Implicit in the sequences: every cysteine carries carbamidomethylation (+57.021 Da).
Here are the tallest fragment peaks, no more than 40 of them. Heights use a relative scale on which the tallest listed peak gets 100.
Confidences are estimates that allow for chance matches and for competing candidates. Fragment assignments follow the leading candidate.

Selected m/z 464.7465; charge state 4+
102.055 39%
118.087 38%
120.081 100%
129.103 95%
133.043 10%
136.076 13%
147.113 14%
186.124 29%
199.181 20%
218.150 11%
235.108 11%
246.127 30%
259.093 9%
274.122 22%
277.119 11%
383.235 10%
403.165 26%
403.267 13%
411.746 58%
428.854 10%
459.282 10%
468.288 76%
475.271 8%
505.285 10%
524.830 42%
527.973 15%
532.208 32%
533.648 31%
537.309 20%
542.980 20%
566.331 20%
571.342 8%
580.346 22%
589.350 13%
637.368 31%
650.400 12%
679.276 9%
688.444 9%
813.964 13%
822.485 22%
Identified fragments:
m/z 147.113: y1
m/z 218.150: y2
m/z 403.267: y4
m/z 566.331: y5
m/z 637.368: y6
m/z 383.235: y7++
m/z 822.485: y8
m/z 411.746: y8++
m/z 468.288: y9++
m/z 524.830: y10++
m/z 589.350: y11++
m/z 274.122: b2
m/z 403.165: b3
m/z 532.208: b4
m/z 679.276: b5
m/z 129.103: y1-H2O
m/z 580.346: y11-H2O++
m/z 133.043: a1
m/z 246.127: a2
m/z 186.124: GK internal
m/z 235.108: AY internal
m/z 259.093: EE internal
m/z 277.119: EF internal
m/z 102.055: immonium E
m/z 120.081: immonium F
m/z 136.076: immonium Y
Candidate: CLEEFELLGKAYGKAK
ID confidence: very strong, 99%
Calculated mass: 1854.9550 Da | Precursor error: +1.0 ppm | Intensity explained: 77% | Measured neutral mass: 1854.957 Da | Residues the ladder does not order: C1-L2, G13-K14

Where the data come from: The sample originates from Homo sapiens. Digestion of the proteins employed trypsin. For these spectra the fragmentation method was HCD.